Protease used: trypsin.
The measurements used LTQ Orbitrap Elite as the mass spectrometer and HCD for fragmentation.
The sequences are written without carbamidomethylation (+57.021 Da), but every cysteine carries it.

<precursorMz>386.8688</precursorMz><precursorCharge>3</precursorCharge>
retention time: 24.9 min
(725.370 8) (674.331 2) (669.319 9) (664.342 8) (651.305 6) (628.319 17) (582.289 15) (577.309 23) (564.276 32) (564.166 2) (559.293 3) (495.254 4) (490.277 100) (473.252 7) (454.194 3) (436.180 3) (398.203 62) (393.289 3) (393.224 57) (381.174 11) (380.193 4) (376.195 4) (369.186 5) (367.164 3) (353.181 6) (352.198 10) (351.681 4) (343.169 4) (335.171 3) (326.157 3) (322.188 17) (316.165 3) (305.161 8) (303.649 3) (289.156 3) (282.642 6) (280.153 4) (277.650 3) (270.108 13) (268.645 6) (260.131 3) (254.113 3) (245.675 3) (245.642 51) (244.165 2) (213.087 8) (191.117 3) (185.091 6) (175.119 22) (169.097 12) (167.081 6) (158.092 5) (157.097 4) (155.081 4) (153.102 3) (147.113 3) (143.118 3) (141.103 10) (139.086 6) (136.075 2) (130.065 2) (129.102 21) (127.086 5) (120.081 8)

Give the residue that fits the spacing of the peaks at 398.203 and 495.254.
Observed 97.051, residue mass 97.053, matched to proline (P).

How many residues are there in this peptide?
The peptide is 11 residues long.

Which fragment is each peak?
imm(F) (120.081), int. GP-CO (127.086), int. GP (155.081), int. PS-CO (157.097), y1-NH3+ (158.092), int. PS-H2O (167.081), b2-NH3+ (169.097), y1+ (175.119), int. PS (185.091), int. PD (213.087), y4++ (245.642), int. GPD (270.108), y5-H2O++ (280.153), b6-H2O++ (282.642), y5++ (289.156), y2-NH3+ (305.161), int. PAF (316.165), y2+ (322.188), b7-H2O++ (326.157), int. GPDP (367.164), y3-NH3+ (376.195), b4-H2O+ (380.193), b4-NH3+ (381.174), y3+ (393.224), b4+ (398.203), y4-NH3+ (473.252), y4+ (490.277), b5+ (495.254), y5-H2O+ (559.293), b6-H2O+ (564.276), y5+ (577.309), b6+ (582.289), b7-H2O+ (651.305), y6+ (664.342), b7+ (669.319)

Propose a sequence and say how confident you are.
KGPDPSSPAFR
Confidence: 99%

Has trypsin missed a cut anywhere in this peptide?
Number missed: 1, directly after K1.

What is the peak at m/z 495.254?
The peak at m/z 495.254 comes from b5+, that is, the first 5 residues (KGPDP), charge 1+.